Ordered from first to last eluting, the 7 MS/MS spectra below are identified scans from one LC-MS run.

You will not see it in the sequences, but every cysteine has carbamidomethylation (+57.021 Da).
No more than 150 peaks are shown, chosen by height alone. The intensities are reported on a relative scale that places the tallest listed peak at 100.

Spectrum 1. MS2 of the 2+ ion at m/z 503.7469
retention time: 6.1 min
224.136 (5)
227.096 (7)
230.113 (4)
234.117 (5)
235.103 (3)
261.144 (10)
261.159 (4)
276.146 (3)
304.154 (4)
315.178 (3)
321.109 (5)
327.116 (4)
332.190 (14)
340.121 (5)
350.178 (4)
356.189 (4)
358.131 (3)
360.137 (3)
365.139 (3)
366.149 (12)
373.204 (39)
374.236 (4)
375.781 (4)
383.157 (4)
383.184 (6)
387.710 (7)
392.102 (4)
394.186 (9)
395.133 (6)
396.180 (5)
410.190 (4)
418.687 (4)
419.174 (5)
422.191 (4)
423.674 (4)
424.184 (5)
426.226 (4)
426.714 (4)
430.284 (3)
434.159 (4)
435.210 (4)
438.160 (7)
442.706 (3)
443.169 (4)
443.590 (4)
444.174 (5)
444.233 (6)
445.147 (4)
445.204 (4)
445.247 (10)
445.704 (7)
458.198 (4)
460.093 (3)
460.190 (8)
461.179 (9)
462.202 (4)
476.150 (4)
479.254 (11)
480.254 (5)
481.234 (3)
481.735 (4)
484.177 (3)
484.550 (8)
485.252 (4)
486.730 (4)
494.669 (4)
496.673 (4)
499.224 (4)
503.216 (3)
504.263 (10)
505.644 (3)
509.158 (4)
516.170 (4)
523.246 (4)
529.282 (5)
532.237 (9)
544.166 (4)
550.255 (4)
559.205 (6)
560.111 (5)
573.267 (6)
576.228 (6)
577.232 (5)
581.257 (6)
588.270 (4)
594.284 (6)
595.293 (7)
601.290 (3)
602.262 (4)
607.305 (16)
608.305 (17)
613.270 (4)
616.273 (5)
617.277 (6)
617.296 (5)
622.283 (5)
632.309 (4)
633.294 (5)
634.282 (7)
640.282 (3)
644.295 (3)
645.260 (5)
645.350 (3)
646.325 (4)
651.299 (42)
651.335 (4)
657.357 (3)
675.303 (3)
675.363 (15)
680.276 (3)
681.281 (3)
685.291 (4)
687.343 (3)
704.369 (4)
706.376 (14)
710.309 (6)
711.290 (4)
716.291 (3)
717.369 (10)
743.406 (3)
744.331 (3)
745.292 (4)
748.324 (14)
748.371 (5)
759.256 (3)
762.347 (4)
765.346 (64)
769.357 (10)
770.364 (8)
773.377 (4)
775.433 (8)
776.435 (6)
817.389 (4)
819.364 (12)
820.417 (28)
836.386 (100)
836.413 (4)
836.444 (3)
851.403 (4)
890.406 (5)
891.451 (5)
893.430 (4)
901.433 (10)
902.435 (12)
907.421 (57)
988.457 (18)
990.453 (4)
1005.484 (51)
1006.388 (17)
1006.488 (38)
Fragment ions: b3-H2O = 224.136, y3 = 332.190, b4 = 356.189, int(ANGD) = 358.131, y7++ = 383.184, b5-NH3 = 396.180, y9-H2O++ = 445.204, y9-NH3++ = 445.704, y4 = 479.254, y4 isotope = 480.254, y5 = 594.284, y6-H2O = 633.294, y6-NH3 = 634.282, y6 = 651.299, b7 = 675.303, y7-NH3 = 748.324, y7 = 765.346, y8-NH3 = 819.364, y8 = 836.386, y9-NH3 = 890.406, y9 = 907.421, p = 1006.488
Proposed sequence: VAANGDFANK, probability 0.99
Error: -8.6 ppm; Backbone bonds with an ion: 7 of 9; Neutral mass: 1005.479 Da; Residues whose order the peaks leave open: A8-K10

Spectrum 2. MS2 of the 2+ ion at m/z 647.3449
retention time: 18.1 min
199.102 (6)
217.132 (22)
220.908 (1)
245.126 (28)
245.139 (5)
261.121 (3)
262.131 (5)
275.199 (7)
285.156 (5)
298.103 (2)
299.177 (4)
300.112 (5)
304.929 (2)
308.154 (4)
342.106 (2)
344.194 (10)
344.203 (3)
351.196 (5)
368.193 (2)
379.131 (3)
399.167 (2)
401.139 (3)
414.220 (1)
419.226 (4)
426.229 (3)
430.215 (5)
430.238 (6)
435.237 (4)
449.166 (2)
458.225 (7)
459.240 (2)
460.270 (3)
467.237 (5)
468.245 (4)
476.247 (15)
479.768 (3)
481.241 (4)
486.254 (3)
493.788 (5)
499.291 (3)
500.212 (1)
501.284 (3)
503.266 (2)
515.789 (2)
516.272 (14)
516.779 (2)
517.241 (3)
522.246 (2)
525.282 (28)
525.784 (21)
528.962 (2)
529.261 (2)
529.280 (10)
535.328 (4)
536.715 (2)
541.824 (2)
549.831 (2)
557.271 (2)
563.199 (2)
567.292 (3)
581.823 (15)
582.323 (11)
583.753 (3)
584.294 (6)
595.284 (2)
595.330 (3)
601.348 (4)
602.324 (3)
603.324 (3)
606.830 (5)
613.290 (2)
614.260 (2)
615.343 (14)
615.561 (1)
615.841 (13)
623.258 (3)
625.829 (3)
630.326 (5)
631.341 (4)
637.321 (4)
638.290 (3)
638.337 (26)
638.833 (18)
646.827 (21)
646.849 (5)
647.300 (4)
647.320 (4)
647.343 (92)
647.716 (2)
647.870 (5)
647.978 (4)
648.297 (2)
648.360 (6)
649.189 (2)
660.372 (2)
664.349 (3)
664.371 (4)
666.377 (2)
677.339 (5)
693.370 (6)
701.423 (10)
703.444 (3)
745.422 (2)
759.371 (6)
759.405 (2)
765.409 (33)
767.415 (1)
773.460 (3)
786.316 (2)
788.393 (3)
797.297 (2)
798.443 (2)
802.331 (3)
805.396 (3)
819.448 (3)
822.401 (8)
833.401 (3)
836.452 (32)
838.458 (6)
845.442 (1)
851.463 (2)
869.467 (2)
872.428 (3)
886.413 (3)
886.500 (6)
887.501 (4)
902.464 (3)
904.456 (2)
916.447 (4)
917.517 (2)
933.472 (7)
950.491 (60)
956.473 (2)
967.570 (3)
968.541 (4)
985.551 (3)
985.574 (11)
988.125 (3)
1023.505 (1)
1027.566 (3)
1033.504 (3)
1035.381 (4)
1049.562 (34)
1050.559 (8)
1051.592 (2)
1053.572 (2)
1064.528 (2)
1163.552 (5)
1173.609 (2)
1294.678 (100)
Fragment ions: a2 = 217.132, b2 = 245.126, int(VNA) = 285.156, b3 = 344.203, int(ATEM[Oxidation]) = 449.166, y8-NH3++ = 467.237, a5 = 501.284, y9-H2O++ = 516.272, y9++ = 525.282, y9++ isotope = 525.784, b5 = 529.280, y4 = 535.328, y10-CH4SO++ = 549.831, y10++ = 581.823, y10++ isotope = 582.323, b6-NH3 = 613.290, p-CH4SO++ = 615.343, p-CH4SO++ isotope = 615.841, b6 = 630.326, p-H2O++ = 638.337, p-H2O++ isotope = 638.833, p++ = 647.343, y5 = 664.371, b7 = 759.371, y6 = 765.409, y7 = 836.452, y8-CH4SO = 886.500, y8-CH4SO isotope = 887.501, y8-NH3 = 933.472, y8 = 950.491, y9 = 1049.562, y9 isotope = 1050.559
Proposed sequence: MLVNATEM[Oxidation]LKK, probability 0.99
Error: -6.2 ppm; Backbone bonds with an ion: 7 of 10; Neutral mass: 1292.675 Da; Residues whose order the peaks leave open: M8-K11

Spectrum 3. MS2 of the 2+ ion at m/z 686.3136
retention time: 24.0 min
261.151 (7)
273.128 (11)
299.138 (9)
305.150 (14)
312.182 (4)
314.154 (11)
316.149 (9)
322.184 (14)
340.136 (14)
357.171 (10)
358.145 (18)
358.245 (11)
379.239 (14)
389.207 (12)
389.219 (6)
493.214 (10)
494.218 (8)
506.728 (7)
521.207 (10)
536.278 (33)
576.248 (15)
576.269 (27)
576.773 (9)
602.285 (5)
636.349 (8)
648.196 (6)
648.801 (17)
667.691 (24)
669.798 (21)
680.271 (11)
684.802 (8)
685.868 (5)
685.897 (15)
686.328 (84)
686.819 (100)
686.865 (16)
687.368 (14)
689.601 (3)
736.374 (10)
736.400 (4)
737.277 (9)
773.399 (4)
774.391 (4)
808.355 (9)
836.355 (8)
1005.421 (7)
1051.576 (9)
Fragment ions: y3 = 261.151, b3-H2O = 340.136, b3 = 358.145, y5 = 389.207, a4 = 493.214, b4 = 521.207, y6 = 536.278, y11++ = 576.269, y11++ isotope = 576.773, y12-H2O++ = 648.801, b6 = 737.277, a7 = 808.355, b7 = 836.355
Proposed sequence: GYHYDTVFGAGGK, probability 0.99
Error: -9.4 ppm; Backbone bonds with an ion: 7 of 12; Neutral mass: 1370.613 Da; Residues whose order the peaks leave open: G1-Y2, D5-T6, G9-A10, G11-K13

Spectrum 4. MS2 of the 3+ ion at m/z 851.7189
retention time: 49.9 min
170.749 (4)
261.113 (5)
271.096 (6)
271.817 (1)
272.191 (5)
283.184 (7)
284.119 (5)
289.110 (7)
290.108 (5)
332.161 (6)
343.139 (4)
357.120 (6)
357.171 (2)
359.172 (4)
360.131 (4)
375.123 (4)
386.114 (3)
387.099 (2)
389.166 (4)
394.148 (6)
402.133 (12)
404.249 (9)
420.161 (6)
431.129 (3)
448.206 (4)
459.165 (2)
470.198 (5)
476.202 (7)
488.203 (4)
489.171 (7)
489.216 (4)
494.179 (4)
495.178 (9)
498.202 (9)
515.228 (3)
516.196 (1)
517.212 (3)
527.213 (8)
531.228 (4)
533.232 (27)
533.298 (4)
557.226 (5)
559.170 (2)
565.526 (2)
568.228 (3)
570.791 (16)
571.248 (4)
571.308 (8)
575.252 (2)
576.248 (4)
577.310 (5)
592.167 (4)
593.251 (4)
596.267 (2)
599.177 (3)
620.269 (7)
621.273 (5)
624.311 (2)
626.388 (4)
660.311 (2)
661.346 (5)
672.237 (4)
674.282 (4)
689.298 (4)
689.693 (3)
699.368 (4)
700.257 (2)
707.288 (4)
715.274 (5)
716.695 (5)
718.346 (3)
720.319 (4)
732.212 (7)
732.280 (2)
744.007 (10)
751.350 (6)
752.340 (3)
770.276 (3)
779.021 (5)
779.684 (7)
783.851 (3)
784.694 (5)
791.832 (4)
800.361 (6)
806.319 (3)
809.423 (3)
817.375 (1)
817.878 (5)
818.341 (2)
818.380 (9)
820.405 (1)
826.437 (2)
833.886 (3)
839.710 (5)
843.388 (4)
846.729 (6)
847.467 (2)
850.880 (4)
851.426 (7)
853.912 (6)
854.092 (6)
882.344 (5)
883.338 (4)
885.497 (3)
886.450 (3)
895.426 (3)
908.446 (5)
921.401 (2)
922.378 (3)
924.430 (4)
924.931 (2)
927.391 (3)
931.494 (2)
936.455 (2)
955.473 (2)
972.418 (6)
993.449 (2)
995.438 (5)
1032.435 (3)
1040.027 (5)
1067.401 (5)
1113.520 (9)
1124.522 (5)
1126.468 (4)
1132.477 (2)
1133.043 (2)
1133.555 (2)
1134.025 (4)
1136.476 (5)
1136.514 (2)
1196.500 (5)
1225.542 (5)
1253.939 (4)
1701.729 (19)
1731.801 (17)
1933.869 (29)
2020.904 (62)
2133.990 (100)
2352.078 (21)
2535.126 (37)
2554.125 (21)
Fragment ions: a3 = 261.113, b3 = 289.110, int(SML) = 332.161, int(SSDV) = 389.166, y3 = 404.249, b4 = 420.161, b5-H2O = 515.228, b5 = 533.232, y4-H2O = 533.298, b6 = 620.269, b6 isotope = 621.273, b7-H2O = 689.298, b7 = 707.288, y22+++ = 784.694, b9 = 921.401, y21-NH3++ = 1124.522, b12 = 1136.476, y16 = 1731.801, y18 = 1933.869, y19 = 2020.904, y20 = 2133.990, y22 = 2352.078
Proposed sequence: NSSMLSSDVSAGYDPAYGEAFEKK, probability 0.90
Error: -1.1 ppm; Backbone bonds with an ion: 10 of 23; Neutral mass: 2552.135 Da; Residues whose order the peaks leave open: N1-S2, S10-G12, Y13-F21, E22-K24

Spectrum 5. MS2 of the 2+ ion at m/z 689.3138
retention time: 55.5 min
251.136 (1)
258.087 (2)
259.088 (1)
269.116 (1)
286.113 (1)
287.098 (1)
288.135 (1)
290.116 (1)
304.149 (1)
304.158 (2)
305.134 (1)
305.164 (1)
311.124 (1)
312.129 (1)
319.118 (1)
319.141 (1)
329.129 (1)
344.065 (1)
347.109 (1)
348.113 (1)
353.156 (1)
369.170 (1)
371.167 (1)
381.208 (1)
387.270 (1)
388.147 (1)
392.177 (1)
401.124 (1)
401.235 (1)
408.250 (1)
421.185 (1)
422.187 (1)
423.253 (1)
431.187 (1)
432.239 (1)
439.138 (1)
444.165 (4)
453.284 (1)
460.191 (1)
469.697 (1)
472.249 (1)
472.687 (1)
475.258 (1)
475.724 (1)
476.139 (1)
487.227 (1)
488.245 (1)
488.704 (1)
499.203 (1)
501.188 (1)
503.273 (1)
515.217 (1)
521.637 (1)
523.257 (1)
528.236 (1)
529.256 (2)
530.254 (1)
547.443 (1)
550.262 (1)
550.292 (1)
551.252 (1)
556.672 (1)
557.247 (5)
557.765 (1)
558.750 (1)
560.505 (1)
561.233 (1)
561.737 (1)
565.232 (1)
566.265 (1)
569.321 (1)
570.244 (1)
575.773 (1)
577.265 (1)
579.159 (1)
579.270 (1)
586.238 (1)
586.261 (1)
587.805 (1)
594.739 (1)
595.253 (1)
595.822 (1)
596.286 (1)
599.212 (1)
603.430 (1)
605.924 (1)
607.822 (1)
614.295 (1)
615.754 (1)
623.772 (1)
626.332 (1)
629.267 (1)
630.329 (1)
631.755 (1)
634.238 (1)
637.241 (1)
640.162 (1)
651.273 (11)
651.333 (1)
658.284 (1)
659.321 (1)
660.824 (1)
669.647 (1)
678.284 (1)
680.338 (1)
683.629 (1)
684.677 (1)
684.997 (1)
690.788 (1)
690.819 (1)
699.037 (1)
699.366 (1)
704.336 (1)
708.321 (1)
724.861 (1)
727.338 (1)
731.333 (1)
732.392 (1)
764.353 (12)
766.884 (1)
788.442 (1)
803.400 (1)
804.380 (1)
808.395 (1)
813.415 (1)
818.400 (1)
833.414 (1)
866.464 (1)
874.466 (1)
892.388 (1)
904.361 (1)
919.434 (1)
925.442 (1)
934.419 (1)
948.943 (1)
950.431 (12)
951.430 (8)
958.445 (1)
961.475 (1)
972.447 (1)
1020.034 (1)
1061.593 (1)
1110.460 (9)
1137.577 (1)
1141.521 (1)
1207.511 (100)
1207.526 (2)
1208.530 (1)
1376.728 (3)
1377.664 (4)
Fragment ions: y2 = 304.158, int(PCW) = 444.165, y7++ = 475.724, int(IPCW) = 557.247, y9-H2O++ = 595.253, y5-NH3 = 634.238, y5 = 651.273, y6 = 764.353, y7 = 950.431, y7 isotope = 951.430, y8 = 1110.460, y9 = 1207.526, y9 isotope = 1208.530
Proposed sequence: GIPCWISMEER, probability 0.99
Error: -6.3 ppm; Backbone bonds with an ion: 6 of 10; Neutral mass: 1376.613 Da; Residues whose order the peaks leave open: G1-I2, S7-E9, E10-R11

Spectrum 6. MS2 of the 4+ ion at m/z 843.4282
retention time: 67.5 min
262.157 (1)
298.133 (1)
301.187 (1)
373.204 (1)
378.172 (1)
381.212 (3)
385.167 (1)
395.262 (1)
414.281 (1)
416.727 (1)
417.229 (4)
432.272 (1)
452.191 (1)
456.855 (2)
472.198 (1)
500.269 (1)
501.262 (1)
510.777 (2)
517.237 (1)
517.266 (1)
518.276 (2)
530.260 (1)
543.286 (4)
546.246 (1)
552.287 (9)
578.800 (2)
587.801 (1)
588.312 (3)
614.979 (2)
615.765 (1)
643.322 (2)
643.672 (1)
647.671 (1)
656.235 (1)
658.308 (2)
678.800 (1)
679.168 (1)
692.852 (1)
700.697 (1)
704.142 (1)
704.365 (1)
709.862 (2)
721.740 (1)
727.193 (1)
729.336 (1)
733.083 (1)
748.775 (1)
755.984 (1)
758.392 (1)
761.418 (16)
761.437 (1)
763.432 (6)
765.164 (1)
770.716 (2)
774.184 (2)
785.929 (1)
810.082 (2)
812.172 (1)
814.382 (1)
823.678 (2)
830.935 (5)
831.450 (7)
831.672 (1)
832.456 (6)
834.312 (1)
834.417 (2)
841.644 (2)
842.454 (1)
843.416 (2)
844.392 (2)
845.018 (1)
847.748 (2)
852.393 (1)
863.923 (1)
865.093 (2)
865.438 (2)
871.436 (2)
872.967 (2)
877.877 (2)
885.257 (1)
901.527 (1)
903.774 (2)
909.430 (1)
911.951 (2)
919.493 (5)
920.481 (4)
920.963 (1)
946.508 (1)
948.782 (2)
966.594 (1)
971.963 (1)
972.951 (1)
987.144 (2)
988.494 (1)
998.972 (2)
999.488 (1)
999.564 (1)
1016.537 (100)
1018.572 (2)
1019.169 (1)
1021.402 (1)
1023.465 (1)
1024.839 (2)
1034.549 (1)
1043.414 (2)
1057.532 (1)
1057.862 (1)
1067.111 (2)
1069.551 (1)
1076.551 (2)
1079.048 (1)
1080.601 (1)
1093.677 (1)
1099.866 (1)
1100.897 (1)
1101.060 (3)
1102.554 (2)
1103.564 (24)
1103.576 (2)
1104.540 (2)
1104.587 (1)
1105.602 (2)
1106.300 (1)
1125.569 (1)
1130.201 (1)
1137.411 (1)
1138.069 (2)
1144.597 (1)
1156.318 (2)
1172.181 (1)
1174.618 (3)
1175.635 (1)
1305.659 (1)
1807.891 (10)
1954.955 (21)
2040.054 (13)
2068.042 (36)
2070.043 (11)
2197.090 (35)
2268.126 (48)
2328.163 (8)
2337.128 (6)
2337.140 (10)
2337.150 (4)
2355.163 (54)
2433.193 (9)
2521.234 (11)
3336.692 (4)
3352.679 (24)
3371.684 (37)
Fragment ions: y7++ = 381.212, int(EASP) = 385.167, b4-H2O = 395.262, y8++ = 416.727, y4 = 432.272, y10-NH3++ = 500.269, y11-H2O++ = 543.286, y11++ = 552.287, y12-H2O++ = 578.800, y12++ = 587.801, y13-H2O++ = 643.322, b14-NH3++ = 758.392, y7 = 761.418, b15++ = 830.935, y9 = 919.493, y10 = 1016.537, y29+++ = 1057.532, y29+++ isotope = 1057.862, b10 = 1080.601, y11 = 1103.576, y11 isotope = 1104.587, b20-H2O++ = 1125.569, y12 = 1174.618, b24++ = 1305.659, b16 = 1807.891, b17 = 1954.955, a18 = 2040.054, b18 = 2068.042, b19 = 2197.090, b20 = 2268.126, b21-H2O = 2337.150, b21 = 2355.163, b23-H2O = 2521.234
Proposed sequence: TVVLGIRPEDIHDSQM[Oxidation]FIEASPSAPMTSVVK, probability 0.90
Error: -3.3 ppm; Backbone bonds with an ion: 13 of 30; Neutral mass: 3369.684 Da; Residues whose order the peaks leave open: T1-V2, V3-D10, I11-Q15, P25-T27, S28-K31

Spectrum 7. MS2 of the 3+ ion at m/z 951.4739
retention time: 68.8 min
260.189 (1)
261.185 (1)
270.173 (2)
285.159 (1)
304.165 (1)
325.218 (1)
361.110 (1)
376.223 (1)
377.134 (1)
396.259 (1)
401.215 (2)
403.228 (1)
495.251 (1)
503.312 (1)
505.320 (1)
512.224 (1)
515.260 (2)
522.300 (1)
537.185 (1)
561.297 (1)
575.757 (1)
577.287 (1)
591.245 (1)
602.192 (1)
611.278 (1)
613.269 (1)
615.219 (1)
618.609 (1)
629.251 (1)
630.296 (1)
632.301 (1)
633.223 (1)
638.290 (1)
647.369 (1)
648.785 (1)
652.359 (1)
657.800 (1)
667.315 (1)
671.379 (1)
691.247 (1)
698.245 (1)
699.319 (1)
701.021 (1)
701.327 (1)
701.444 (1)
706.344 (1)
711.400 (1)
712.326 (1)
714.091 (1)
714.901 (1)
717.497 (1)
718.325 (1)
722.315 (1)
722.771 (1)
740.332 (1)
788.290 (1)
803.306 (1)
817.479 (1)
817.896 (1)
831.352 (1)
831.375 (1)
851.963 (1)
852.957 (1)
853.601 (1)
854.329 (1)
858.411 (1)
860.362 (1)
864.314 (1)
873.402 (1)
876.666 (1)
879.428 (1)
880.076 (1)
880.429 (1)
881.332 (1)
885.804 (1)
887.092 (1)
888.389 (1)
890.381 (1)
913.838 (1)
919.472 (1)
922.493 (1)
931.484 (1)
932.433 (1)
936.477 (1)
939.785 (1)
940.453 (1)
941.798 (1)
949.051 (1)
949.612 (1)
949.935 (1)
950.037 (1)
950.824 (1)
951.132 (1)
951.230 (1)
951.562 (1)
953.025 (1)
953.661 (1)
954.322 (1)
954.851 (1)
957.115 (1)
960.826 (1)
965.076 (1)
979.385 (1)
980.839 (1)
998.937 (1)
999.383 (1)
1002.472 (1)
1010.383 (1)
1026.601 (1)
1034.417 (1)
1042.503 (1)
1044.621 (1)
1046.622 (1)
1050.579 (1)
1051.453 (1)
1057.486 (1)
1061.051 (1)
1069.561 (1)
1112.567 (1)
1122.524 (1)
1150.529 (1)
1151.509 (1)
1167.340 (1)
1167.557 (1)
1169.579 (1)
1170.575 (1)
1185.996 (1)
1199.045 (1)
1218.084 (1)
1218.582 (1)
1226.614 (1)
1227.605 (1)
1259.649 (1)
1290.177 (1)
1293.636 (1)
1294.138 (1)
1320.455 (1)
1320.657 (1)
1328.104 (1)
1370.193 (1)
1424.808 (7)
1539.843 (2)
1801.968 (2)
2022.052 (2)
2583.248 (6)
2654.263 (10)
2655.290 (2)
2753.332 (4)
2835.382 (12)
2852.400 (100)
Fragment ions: b4 = 401.215, y4 = 503.312, b5 = 515.260, y9++ = 522.300, b6-NH3 = 613.269, b6 = 630.296, b7-H2O = 699.319, y6 = 701.444, b8 = 831.375, y15++ = 851.963, b9 = 888.389, y9-NH3 = 1026.601, b10-NH3 = 1034.417, b10 = 1051.453, a11 = 1122.524, b11 = 1150.529, y21++ = 1169.579, y22-NH3++ = 1218.084, y22-NH3++ isotope = 1218.582, y22++ = 1226.614, y13 = 1424.808, y14 = 1539.843, y16 = 1801.968, y18 = 2022.052, y23 = 2583.248, y24 = 2654.263, y25 = 2753.332, p = 2852.400
Proposed sequence: VVAMNDSNGYVYDPNGINLDVVKDIK, probability 0.90
Error: -2.2 ppm; Backbone bonds with an ion: 15 of 25; Neutral mass: 2851.400 Da; Residues whose order the peaks leave open: S7-N8, P14-I17, N18-D20, K23-K26

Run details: Peptides were produced with trypsin as the protease.